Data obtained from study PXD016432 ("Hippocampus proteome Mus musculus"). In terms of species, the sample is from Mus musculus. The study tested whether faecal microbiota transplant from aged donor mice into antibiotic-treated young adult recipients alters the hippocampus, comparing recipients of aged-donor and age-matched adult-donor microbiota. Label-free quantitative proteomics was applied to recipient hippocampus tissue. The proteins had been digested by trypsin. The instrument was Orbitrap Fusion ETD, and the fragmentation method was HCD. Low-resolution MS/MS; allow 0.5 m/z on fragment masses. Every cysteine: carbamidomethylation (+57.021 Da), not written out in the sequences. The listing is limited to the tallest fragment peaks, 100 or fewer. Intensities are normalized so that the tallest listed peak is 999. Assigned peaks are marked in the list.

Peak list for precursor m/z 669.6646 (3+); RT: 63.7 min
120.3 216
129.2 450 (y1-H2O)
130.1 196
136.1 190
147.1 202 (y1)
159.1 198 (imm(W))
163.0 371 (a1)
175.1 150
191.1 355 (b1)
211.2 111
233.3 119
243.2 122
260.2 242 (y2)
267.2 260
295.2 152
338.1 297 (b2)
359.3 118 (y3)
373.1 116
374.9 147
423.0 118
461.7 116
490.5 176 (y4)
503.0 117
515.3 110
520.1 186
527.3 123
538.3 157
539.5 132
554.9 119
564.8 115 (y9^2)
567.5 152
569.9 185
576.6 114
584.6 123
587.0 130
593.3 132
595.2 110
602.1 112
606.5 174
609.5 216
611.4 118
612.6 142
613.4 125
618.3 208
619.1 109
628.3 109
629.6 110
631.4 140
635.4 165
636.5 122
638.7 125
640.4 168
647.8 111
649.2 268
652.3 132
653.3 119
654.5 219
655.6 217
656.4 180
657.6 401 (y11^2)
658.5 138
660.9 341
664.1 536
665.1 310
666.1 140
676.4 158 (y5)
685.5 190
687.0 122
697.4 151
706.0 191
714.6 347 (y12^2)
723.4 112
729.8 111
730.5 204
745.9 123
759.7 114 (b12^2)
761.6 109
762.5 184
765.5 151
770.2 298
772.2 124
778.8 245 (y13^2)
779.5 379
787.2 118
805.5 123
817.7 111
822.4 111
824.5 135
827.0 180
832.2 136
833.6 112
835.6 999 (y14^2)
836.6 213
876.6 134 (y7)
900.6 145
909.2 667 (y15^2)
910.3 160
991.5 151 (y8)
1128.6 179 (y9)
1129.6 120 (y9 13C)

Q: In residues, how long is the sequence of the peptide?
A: 16 residues.

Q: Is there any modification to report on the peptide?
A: Yes, the peptide is modified: carbamylation on the N-terminus.

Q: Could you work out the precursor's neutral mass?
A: In daltons, 2005.972, from (m/z − 1.00728) × 3.

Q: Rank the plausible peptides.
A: (carb)-FFLENGKHDEAWMVLK
How sure: 90%
Could also be: none close